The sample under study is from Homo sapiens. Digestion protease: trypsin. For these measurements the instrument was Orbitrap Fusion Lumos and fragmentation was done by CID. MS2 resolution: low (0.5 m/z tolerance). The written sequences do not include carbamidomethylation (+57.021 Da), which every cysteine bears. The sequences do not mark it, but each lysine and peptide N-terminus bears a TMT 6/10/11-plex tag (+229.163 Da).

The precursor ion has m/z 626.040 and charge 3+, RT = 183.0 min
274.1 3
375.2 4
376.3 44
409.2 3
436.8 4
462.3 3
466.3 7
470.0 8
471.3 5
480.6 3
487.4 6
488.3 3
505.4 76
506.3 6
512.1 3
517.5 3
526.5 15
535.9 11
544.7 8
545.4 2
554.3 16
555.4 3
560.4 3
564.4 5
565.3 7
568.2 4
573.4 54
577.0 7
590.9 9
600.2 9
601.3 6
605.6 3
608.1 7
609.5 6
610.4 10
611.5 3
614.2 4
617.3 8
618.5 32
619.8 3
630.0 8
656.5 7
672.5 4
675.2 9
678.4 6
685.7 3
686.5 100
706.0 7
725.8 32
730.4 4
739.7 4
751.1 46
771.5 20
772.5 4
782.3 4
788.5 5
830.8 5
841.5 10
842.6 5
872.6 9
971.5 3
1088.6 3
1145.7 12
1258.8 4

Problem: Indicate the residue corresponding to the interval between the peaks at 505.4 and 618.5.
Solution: A difference of 113.1 is observed; it matches leucine or isoleucine (L/I), residue mass 113.1.

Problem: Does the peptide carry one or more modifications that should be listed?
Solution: No.

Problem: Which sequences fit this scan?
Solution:
* LDTLVTSEGLLEK, near certain

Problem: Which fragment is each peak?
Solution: {"b11++": 686.5, "y2+": 505.4, "b9++": 573.4, "b12++": 751.1, "y1+": 376.3, "y3+": 618.5, "b5+": 771.5, "b9+": 1145.7, "b8-H2O++": 535.9, "b6+": 872.6, "b10++": 630.0, "y2-H2O+": 487.4, "y2+ 13C": 506.3, "b9-H2O++": 564.4, "b7-H2O++": 471.3, "y5+": 788.5, "b10+": 1258.8, "b4+": 672.5, "b5+ 13C": 772.5, "b6++": 436.8, "b8+": 1088.6}

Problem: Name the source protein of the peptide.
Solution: Zinc finger protein 407 (ZNF407, Q9C0G0), residues 382 to 394.

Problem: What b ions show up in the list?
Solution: b4, b5, b6, b8, b9, b10, b11 and b12.

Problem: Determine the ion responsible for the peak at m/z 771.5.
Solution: mz=771.5; ion=b5+; description=the first 5 residues (LDTLV), charge 1+